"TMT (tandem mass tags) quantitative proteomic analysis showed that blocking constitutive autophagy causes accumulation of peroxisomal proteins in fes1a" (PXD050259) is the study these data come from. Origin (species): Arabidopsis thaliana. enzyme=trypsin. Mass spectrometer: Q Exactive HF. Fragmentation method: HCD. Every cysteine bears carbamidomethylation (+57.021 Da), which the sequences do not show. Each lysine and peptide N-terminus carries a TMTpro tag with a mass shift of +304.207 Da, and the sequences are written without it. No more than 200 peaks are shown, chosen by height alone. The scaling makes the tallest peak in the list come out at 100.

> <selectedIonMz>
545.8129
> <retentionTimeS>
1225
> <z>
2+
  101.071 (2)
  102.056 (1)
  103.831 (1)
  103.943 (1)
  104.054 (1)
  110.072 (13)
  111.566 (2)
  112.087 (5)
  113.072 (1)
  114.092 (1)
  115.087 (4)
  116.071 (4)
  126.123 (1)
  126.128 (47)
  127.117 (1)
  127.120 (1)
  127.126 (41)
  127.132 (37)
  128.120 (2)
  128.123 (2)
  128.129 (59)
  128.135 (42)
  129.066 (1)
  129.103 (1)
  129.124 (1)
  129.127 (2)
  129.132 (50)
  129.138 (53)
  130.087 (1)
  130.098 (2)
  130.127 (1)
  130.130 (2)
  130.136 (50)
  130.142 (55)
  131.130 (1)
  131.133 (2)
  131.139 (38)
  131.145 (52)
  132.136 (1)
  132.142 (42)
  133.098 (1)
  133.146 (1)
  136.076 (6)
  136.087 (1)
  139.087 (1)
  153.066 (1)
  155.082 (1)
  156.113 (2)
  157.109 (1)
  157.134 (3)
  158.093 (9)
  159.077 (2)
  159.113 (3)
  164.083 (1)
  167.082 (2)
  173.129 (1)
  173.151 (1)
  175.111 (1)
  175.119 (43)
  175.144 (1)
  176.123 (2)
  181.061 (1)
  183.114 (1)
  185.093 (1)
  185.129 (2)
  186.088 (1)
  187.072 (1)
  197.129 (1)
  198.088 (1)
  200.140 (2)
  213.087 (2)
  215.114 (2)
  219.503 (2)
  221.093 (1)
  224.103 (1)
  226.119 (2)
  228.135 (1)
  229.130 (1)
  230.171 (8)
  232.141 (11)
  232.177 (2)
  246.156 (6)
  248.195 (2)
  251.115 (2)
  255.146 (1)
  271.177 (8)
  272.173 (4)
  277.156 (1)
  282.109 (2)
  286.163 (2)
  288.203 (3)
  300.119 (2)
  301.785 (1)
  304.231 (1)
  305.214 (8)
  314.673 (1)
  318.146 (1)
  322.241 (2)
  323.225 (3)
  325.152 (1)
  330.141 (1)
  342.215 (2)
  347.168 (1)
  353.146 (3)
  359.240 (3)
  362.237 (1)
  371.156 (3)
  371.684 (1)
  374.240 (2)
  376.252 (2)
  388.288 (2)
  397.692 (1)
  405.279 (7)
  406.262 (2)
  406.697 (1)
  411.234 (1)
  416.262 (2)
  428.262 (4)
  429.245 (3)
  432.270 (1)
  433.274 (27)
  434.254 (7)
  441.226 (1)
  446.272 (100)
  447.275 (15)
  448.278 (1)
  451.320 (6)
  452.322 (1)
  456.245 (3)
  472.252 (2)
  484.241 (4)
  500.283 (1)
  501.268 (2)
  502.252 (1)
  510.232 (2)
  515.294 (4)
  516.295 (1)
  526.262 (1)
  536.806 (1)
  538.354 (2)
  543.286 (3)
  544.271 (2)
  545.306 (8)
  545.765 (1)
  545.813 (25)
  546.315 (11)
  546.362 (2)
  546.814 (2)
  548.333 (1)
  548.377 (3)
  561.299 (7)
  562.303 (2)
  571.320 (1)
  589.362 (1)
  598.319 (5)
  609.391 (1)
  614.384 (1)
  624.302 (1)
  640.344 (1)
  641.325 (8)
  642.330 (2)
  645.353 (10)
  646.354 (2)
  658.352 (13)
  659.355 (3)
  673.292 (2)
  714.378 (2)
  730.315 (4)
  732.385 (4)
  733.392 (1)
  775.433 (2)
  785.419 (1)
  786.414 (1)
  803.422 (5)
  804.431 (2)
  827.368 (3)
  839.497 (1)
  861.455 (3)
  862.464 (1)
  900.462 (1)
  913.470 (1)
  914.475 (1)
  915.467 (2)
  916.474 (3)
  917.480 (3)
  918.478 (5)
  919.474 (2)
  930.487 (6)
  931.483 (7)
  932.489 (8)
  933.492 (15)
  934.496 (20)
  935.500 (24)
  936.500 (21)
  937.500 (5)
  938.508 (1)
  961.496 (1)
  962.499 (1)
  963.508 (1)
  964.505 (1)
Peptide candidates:
1. QPN(deam)SAIR - 0.99
Modifications: deamidation on N3
Share of listed intensity explained: 73%
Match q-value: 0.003
Measured neutral mass: 1089.611 Da
Order not shown by the fragments: none
Labelled peaks: 175.119 y1 | 288.203 y2 | 359.240 y3 | 446.272 y4 | 561.299 y5 | 658.352 y6 | 433.274 b1 | 645.353 b3 | 732.385 b4 | 803.422 b5 | 157.109 y1-H2O | 158.093 y1-NH3 | 271.177 y2-NH3 | 342.215 y3-NH3 | 428.262 y4-H2O | 429.245 y4-NH3 | 543.286 y5-H2O | 640.344 y6-H2O | 641.325 y6-NH3 | 714.378 b4-H2O | 405.279 a1 | 536.806 precursor-H2O++ | 545.813 precursor++ | 157.134 int AI-CO | 159.077 int SA | 185.093 int PN(deam)-CO | 185.129 int AI | 213.087 int PN(deam) | 282.109 int PN(deam)S-H2O | 300.119 int PN(deam)S | 371.156 int PN(deam)SA | 484.241 int PN(deam)SAI | 101.071 immonium Q | 112.087 immonium R-NH3 | 305.214 tag ion | 126.123 reporter | 126.128 reporter | 127.120 reporter | 127.126 reporter | 127.132 reporter | 128.123 reporter | 128.129 reporter | 128.135 reporter | 129.127 reporter | 129.132 reporter | 129.138 reporter | 130.127 reporter | 130.130 reporter | 130.136 reporter | 130.142 reporter | 131.130 reporter | 131.133 reporter | 131.139 reporter | 131.145 reporter | 132.136 reporter | 132.142 reporter | 133.146 reporter | 176.123 y1 iso1 | 447.275 y4 iso1 | 448.278 y4 iso2 | 546.315 precursor++ iso1 | 546.814 precursor++ iso2 | 562.303 y5 iso1 | 642.330 y6-NH3 iso1 | 646.354 b3 iso1 | 659.355 y6 iso1 | 733.392 b4 iso1 | 804.431 b5 iso1